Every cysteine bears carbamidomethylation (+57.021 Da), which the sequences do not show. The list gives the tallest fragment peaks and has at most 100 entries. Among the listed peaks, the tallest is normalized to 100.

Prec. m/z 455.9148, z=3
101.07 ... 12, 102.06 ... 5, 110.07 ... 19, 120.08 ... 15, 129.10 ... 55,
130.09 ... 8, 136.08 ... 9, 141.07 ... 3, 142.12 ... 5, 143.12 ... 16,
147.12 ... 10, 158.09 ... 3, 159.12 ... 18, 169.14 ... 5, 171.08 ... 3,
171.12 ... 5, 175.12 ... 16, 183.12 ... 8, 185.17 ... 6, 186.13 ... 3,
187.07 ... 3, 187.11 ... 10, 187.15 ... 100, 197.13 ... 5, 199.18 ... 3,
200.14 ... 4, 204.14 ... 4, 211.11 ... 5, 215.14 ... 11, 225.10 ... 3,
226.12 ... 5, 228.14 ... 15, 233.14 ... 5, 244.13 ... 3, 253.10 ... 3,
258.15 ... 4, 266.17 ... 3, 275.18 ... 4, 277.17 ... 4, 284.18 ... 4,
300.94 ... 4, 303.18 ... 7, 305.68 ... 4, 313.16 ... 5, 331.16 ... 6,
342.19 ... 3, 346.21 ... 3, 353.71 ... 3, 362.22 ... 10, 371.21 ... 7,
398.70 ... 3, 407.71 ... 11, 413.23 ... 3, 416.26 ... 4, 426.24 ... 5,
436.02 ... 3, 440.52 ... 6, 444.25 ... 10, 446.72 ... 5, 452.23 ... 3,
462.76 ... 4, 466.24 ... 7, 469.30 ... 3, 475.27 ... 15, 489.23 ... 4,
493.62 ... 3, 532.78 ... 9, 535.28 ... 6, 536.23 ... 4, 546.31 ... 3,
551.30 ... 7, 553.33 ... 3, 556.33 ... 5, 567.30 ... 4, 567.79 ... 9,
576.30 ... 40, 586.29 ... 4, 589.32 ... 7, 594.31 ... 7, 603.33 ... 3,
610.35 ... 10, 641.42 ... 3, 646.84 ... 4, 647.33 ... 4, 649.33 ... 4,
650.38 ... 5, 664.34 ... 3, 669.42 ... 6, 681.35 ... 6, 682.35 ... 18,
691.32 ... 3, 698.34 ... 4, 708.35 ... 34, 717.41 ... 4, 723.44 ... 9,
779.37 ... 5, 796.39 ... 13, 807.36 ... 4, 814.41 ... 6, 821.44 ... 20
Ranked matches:
1. TISDKINQYQR | 99%
Modified residues: none
Molecular formula: C58H96N18O20
Monoisotopic mass: 1364.7048 Da
Backbone bonds with an ion: 8 of 10
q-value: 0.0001
Source protein: GTPase HflX (hflX, A0A2X0R3B1)
Peak identities:
101.07: Q immonium
136.08: Y immonium
158.09: y1-NH3
175.12: y1
187.15: a2
197.13: b2-H2O
215.14: b2
303.18: y2
313.16: internal-SDK-H2O
331.16: internal-SDK
444.25: internal-ISDK
466.24: y3
475.27: y7++
567.30: y9-H2O++
567.79: y9-NH3++
576.30: y9++
594.31: y4
691.32: y5-NH3
708.35: y5
821.44: y6

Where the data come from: Recorded for this sample: material: bacterial cells; medium: meat simulation medium; time: exponential growth phase. Peptides were generated by digestion with trypsin. MS/MS on Q Exactive HF-X, fragmentation by HCD.